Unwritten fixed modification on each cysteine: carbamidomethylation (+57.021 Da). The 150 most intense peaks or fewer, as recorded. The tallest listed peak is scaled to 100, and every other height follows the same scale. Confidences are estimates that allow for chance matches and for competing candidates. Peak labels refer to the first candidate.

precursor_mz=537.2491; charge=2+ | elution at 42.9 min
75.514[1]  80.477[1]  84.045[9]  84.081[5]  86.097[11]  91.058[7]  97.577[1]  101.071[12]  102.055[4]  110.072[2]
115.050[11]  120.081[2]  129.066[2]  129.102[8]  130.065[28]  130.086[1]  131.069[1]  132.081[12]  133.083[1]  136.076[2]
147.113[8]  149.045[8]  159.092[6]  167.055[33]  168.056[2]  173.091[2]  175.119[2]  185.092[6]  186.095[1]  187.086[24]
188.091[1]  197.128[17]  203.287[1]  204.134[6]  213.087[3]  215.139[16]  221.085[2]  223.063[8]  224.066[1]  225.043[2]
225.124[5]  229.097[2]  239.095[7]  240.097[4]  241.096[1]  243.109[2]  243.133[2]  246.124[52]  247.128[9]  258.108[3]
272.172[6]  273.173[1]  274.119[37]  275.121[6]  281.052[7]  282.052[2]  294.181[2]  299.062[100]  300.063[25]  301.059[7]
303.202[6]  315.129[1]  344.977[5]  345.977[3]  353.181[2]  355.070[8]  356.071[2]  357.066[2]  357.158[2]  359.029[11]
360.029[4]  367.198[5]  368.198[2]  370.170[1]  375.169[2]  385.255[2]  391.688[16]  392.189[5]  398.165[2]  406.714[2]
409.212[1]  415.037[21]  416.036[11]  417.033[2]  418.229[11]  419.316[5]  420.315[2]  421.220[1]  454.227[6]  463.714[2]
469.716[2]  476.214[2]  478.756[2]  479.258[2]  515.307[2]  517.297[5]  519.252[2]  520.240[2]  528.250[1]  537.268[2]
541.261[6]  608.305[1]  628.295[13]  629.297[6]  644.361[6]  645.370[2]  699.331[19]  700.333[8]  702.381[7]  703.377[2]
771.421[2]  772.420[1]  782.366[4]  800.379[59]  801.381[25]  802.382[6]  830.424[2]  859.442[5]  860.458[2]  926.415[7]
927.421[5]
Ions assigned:
y8	800.379
a2	246.124
b2	274.119
y8 iso1	801.381
y7	699.331
y8-18^2	391.688
y6	628.295
a2 iso1	247.128
y1	147.113
y7 iso1	700.333
y1-18	129.102
y8 iso2	802.382
y6 iso1	629.297
y4	454.227
y2	204.134
b2 iso1	275.121
y5	541.261
imm W	159.092
y8-18^2 iso1	392.189
imm K-17	84.081
y3	367.198
y8-18	782.366
imm Y	136.076
b3-18	357.158
b3	375.169
y3 iso1	368.198
y1-17	130.086
Sequence: SWTASSSYGK
Conf.: very high, 99%
Alternative assignments: none
Mods: none | Calculated mass: 1072.4825 Da | Cleavages seen: 8 of 9 | Protein match: Lysyl oxidase homolog 2 (LOXL2, Q9Y4K0) | Protein positions: 107-116 | Order taken from the database: S1-W2

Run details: Sample origin: Homo sapiens. The sample was digested using trypsin. MS2 fragmentation method: HCD.